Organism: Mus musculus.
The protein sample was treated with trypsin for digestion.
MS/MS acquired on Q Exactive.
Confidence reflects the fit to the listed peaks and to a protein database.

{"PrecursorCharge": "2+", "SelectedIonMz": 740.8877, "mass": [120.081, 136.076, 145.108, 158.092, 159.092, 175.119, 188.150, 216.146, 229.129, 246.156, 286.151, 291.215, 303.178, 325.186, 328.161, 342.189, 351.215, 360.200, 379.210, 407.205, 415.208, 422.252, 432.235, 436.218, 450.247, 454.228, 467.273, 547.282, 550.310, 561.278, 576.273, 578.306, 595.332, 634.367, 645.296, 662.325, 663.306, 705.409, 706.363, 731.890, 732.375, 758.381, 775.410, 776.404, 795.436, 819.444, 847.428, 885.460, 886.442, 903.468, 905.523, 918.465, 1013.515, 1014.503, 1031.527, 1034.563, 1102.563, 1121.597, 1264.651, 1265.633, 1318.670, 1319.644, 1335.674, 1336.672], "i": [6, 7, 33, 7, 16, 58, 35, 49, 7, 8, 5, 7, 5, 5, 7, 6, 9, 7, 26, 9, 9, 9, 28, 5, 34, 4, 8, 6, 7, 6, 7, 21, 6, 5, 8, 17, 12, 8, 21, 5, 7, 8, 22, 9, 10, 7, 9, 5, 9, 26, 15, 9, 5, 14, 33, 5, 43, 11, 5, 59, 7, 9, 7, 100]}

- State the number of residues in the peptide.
  11 residues long.

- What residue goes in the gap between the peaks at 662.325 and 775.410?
  gap=113.085; residue=leucine or isoleucine (L/I); residue mass=113.084

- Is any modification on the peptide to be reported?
  Yes. Modification list: an iTRAQ 4-plex tag on the N-terminus.

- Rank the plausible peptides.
  (+144.10)-AYAQQLTEWAR
Est. probability: 99%
Not ruled out: none found

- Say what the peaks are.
  y1 at 175.12, y2 at 246.16, y3 at 432.24, y4 at 561.28, y5 at 662.33, y6 at 775.41, y7 at 903.47, y8 at 1031.53, y9 at 1102.56, y10 at 1265.63, b1 at 216.15, b2 at 379.21, b3 at 450.25, b4 at 578.31, b5 at 706.36, b6 at 819.44, y1-17 at 158.09, y2-17 at 229.13, y3-17 at 415.21, y5-17 at 645.30, y6-17 at 758.38, y7-18 at 885.46, y7-17 at 886.44, y8-18 at 1013.52, y8-17 at 1014.50, a1 at 188.15, a2 at 351.22, a3 at 422.25, a4 at 550.31, precursor-17^2 at 732.38, AQQ internal at 328.16, imm(Y) at 136.08, imm(W) at 159.09, intact tag at 145.11

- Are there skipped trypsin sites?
  Missed cleavages: none.

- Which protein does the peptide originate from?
  Protein kinase C and casein kinase substrate in neurons protein 2 (Pacsin2, Q9WVE8), residues 54 to 64.